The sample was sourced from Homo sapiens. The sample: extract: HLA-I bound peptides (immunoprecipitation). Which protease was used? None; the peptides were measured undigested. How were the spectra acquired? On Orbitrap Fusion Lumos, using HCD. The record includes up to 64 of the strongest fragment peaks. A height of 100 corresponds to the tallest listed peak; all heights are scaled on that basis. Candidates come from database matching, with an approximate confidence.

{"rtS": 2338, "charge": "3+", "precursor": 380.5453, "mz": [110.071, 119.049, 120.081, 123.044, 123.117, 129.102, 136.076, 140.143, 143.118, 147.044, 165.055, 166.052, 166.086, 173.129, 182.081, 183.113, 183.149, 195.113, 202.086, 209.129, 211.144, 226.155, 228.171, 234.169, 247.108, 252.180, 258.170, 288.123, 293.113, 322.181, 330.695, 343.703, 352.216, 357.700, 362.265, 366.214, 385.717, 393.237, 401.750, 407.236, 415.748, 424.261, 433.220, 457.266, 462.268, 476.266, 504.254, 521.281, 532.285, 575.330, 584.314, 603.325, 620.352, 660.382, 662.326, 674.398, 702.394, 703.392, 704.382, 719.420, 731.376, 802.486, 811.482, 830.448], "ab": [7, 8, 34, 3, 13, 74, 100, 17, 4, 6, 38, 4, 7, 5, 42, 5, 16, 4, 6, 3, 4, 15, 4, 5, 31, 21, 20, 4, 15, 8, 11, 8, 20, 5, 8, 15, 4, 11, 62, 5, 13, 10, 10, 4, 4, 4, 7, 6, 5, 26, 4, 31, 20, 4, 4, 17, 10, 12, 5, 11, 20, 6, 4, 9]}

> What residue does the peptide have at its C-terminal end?
Tyrosine, symbol Y.

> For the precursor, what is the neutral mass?
1138.614 Da, the result of (m/z minus 1.00728) times 3.

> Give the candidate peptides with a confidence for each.
#1 KVFERAVQY (high, 99%)

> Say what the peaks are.
136.076 (imm(Y)) | 182.081 (y1) | 120.081 (imm(F)) | 293.113 (y2-NH3) | 366.214 (b6 2+) | 415.748 (b7 2+) | 330.695 (b5 2+) | 433.220 (internal-FER) | 322.181 (b5-NH3 2+) | 504.254 (internal-FERA) | 357.700 (b6-NH3 2+) | 407.236 (b7-NH3 2+) | 532.285 (internal-VFER) | 228.171 (b2) | 660.382 (b5) | 211.144 (b2-NH3)

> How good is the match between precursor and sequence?
Compared with the calculated m/z (380.5451), the error amounts to +0.5 ppm.

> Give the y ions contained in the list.
y1.

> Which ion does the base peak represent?
You are looking at imm(Y) at m/z 136.076, which corresponds to the immonium ion of tyrosine.

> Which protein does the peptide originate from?
Protein RRP5 homolog (PDCD11, Q14690), residues 1679 to 1687.